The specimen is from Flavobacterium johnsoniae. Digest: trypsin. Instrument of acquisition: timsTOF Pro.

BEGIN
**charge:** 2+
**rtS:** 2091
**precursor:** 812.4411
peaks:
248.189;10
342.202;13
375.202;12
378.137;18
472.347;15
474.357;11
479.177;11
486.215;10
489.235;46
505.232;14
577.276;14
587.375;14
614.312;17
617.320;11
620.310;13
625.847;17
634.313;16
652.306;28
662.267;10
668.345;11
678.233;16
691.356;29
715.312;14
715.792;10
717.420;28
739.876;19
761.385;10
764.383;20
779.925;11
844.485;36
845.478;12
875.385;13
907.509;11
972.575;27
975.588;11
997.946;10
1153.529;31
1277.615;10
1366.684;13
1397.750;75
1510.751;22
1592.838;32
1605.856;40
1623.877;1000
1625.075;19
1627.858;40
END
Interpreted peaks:
472.347 y(4)
587.375 y(5) +D
844.485 y(7) +QE
972.575 y(8) +K
375.202 b(3) +LNF
652.306 b(5) +NY
1623.877 parent
Candidate: LNFNYKQEDLIVK (0.90)
Elemental formula: C75H118N18O22; Calculated monoisotopic mass: 1622.8668 Da; Mass error: +0.5 ppm; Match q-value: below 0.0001; Protein: Alginate export (SAMN05444388_102158, A0A1M5ILD4); Position in protein: 59-71; Species: Flavobacterium johnsoniae; Observed mass: 1622.868 Da; Order taken from the database: L1-F3, N4-Y5, Q7-E8, L10-K13